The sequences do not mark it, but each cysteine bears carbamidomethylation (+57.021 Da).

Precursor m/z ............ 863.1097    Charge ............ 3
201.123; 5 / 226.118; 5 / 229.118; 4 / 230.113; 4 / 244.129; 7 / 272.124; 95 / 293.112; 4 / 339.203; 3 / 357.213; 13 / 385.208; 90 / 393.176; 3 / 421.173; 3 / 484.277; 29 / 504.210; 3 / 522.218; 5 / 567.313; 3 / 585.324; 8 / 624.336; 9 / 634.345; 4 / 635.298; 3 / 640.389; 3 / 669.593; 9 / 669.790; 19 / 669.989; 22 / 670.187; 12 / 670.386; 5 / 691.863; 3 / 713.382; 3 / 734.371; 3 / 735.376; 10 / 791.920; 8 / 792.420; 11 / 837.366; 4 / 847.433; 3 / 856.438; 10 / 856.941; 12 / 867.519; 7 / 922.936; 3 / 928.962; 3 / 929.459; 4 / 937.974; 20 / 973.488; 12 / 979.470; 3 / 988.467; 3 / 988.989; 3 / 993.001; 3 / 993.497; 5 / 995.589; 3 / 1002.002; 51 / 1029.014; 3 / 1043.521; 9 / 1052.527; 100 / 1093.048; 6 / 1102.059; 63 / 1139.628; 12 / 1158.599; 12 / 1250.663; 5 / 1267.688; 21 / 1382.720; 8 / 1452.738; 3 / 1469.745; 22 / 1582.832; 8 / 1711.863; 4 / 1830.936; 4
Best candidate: (carb)-DLLVTGAYEISDQSGGAGGLRSHLK
Probability: 0.99
Theoretical neutral mass: 2586.3038 Da
Error: +1.3 ppm
Protein: Transmembrane emp24 domain-containing protein 10 (TMED10, P49755)
Residues: 51-75
Observed mass: 2586.307 Da
Residues the ladder does not order: D1-L2, S14-A17, G18-L20, S22-K25
Fragment matches: internal-VT at 201.12; internal-TGA at 230.11; a2 at 244.13; b2 at 272.12; internal-YE at 293.11; a3 at 357.21; b3 at 385.21; internal-TGAY at 393.18; internal-GAYE at 421.17; b4 at 484.28; b5-H2O at 567.31; b5 at 585.32; b6-H2O at 624.34; y13++ at 634.35; y5 at 640.39; y14++ at 691.86; b7 at 713.38; y15++ at 735.38; y16++ at 791.92; y16++ iso1 at 792.42; y17-H2O++ at 847.43; y17++ at 856.44; y17++ iso1 at 856.94; y8 at 867.52; y18-H2O++ at 928.96; y18-NH3++ at 929.46; y18++ at 937.97; y19++ at 973.49; y20-H2O++ at 993.00; y20-NH3++ at 993.50; y20++ at 1002.00; b21-H2O++ at 1043.52; b21++ at 1052.53; y22-H2O++ at 1093.05; y22++ at 1102.06; y12 at 1139.63; y23++ at 1158.60; y13-NH3 at 1250.66; y13 at 1267.69; y14 at 1382.72; y15 at 1469.75; y16 at 1582.83; y17 at 1711.86

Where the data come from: Sampled organism(s): Homo sapiens. The sample: strain: U2OS; treatment: hydroxyurea; time: 24 h; extract: His10-SUMO-2 conjugate purification (denaturing). The protease here was trypsin. Frag. method: HCD.